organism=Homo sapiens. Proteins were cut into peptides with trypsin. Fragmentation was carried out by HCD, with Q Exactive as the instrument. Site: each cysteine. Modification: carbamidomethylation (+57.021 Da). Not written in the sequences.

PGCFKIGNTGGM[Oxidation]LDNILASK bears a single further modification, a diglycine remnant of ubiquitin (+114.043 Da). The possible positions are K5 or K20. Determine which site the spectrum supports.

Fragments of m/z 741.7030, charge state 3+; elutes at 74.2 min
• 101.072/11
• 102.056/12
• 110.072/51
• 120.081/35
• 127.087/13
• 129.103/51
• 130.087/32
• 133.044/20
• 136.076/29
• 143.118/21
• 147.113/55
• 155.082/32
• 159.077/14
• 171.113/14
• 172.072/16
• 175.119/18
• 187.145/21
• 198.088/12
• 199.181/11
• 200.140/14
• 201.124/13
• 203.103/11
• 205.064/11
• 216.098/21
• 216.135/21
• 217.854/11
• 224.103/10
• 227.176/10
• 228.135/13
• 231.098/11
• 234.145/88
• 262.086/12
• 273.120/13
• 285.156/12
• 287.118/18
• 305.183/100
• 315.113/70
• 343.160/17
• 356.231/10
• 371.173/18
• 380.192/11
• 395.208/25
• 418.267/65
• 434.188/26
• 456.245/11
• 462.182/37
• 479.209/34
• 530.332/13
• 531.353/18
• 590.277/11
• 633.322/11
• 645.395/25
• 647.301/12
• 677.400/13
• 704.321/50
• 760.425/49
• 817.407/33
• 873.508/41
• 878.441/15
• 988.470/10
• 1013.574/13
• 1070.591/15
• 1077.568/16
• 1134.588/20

Modified at K5: PGCFK[GG]IGNTGGM[Oxidation]LDNILASK. Ion evidence (y2 at 234.145, y3 at 305.183 and y4 at 418.267) fits K5, not K20.

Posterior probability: 0.99
Peak assignments: 147.113: y1 +K | 234.145: y2 +S | 305.183: y3 +A | 418.267: y4 +L | 531.353: y5 +I | 645.395: y6 +N | 760.425: y7 +D | 873.508: y8 +L | 1077.568: y10 +GM[Oxidation] | 1134.588: y11 +G | 155.082: b2 +PG | 315.113: b3 +C | 462.182: b4 +F | 704.321: b5 +K[GG] | 817.407: b6 +I | 988.470: b8 +GN | 129.103: y1-H2O | 130.087: y1-NH3 | 216.135: y2-H2O | 201.124: y4-NH3++ | 1070.591: y11-CH4SO | 127.087: a2 | 287.118: a3 | 434.188: a4 | 143.118: int IG-CO | 159.077: int TG | 171.113: int IG | 172.072: int GN | 198.088: int NT-H2O | 199.181: int IL-CO | 200.140: int NI-CO | 205.064: int GM[Oxidation] | 216.098: int NT | 227.176: int IL | 228.135: int NI | 262.086: int GGM[Oxidation] | 273.120: int GNT | 285.156: int IGN | 343.160: int LDN | 356.231: int K[GG]I | 456.245: int LDNI | 120.081: immonium F | 133.044: immonium C(cam)